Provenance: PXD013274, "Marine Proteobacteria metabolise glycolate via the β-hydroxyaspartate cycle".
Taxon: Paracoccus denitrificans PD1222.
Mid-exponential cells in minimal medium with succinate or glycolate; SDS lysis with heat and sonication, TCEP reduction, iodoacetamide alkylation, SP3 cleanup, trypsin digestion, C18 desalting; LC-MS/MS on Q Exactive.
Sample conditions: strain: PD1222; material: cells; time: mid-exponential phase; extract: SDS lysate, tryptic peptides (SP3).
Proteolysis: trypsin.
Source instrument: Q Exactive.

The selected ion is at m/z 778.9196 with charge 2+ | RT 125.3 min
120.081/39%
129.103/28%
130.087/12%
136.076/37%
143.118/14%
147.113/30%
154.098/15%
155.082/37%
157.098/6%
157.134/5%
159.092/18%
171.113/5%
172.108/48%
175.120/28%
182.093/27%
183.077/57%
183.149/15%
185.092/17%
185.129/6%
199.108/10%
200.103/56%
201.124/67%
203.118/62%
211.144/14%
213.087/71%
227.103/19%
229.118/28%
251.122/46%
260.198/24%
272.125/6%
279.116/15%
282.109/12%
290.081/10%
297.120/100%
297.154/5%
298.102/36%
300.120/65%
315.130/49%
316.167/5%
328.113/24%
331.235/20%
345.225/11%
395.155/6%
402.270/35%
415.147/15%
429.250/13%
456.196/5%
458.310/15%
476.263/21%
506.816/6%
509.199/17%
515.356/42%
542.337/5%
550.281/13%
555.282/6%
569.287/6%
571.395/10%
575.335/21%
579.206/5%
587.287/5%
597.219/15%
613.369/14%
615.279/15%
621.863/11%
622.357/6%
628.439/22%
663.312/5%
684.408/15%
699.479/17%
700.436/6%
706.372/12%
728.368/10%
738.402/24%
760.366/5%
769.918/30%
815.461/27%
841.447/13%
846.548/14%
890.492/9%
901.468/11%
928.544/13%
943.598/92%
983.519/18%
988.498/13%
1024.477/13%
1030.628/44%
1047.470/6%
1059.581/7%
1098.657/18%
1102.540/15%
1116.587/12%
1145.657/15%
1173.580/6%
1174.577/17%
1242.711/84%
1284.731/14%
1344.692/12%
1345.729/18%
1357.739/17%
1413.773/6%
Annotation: 120.081 immonium F, 129.103 y1-H2O+, 130.087 y1-NH3+, 147.113 y1+, 157.098 internal-SP-CO, 157.134 internal-AI-CO, 172.108 a2+, 182.093 b2-H2O+, 183.077 b2-NH3+, 185.092 internal-SP, 185.129 internal-AI, 200.103 b2+, 213.087 internal-DP, 260.198 y2+, 282.109 internal-PDS-H2O, 297.120 b3-H2O+, 298.102 b3-NH3+, 300.120 internal-PDS, 315.130 b3+, 316.167 internal-PFA, 328.113 internal-DPD, 331.235 y3+, 395.155 b4-NH3+, 402.270 y4+, 415.147 internal-DPDS, 429.250 internal-PFAI, 506.816 y10-H2O++, 509.199 b5-H2O+, 515.356 y5+, 542.337 internal-PFAIL, 597.219 b6-NH3+, 613.369 internal-PFAILA, 615.279 internal-PDSPFA, 621.863 y12++, 628.439 y6+, 699.479 y7+, 706.372 y14-NH3++, 769.918 parent-H2O++, 846.548 y8+, 943.598 y9+, 1024.477 b10-H2O+, 1030.628 y10+, 1145.657 y11+, 1242.711 y12+, 1357.739 y13+
Top hit: QADPDSPFAILAALK (99%)
Molecular formula: C71H113N17O22
Calculated mass: 1555.8246 Da
Precursor mass error: +0.0 ppm
Share of listed intensity explained: 60%
Bonds covered: 13 of 14
Protein's organism: Paracoccus denitrificans
Measured neutral mass: 1555.825 Da
Order not shown by the fragments: Q1-A2
Probably co-isolated: FMSPEEAKEWGLIDEILVAR, 3+, precursor 778.40. Ions: 175.120 y1+, 279.116 b2+, 345.225 y3+, 458.310 y4+, 571.395 y5+, 700.436 y6+, 815.461 y7+, 928.544 y8+, 1098.657 y10+, 1284.731 y11+, 1413.773 y12+